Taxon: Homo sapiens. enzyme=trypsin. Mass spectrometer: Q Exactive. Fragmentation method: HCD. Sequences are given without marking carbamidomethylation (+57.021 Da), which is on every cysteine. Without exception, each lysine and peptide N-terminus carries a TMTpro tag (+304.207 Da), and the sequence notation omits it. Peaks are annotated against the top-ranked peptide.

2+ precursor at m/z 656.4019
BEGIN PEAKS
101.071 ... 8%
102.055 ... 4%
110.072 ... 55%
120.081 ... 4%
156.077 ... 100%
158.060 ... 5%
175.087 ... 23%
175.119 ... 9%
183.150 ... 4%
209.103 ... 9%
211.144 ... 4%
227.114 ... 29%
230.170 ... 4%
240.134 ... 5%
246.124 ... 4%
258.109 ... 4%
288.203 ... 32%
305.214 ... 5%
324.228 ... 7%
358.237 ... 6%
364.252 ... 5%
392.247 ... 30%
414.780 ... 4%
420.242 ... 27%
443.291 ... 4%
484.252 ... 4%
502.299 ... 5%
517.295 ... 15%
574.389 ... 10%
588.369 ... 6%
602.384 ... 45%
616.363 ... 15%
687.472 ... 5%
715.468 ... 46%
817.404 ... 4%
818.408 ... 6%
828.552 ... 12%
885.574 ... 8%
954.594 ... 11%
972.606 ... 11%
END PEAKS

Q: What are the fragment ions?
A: 110.072 imm. H | 156.077 y1 | 183.150 internal-PI-CO | 209.103 y2-H2O | 211.144 internal-PI | 227.114 y2 | 305.214 tag ion | 324.228 internal-PIL | 364.252 a1 | 392.247 b1 | 484.252 y5 | 574.389 a3 | 602.384 b3 | 687.472 a4 | 715.468 b4 | 828.552 b5 | 885.574 b6 | 954.594 b7-H2O | 972.606 b7

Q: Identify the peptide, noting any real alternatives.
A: SPILLGSLAH
ID confidence: near certain, 99%

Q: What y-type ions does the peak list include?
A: y1, y2 and y5.

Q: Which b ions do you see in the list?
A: b1, b3, b4, b5, b6 and b7.

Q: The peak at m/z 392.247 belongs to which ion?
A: m/z: 392.247 | Ion: b1 | Description: the first residue (S), charge 1+